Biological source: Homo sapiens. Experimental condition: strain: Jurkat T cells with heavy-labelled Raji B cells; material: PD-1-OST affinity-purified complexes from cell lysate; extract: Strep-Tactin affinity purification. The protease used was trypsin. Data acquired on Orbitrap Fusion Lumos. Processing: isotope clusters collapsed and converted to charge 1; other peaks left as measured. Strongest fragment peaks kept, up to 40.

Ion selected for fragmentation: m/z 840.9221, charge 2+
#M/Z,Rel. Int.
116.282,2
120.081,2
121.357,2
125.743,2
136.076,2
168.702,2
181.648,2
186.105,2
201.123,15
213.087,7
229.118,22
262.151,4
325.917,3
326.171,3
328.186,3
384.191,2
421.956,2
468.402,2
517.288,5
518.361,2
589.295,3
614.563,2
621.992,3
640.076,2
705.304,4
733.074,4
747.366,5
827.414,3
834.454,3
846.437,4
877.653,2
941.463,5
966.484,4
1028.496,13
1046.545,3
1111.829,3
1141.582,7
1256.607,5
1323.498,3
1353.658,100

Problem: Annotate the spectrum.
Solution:
* 120.081 = immonium F
* 136.076 = immonium Y
* 201.123 = a2
* 213.087 = int(PD)
* 229.118 = b2
* 326.171 = int(PDL)
* 328.186 = b3
* 517.288 = y4
* 827.414 = y6
* 941.463 = y7
* 1028.496 = y8
* 1141.582 = y9
* 1256.607 = y10
* 1353.658 = y11

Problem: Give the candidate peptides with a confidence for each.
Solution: DLVPDLSNFYAQYK[Label:13C(6)15N(2)] - 99%

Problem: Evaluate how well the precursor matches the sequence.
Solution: The calculated m/z equals 840.9216; accordingly, the error equals +0.6 ppm.

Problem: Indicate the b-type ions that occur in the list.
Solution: b2 and b3.

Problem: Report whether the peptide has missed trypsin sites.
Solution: No.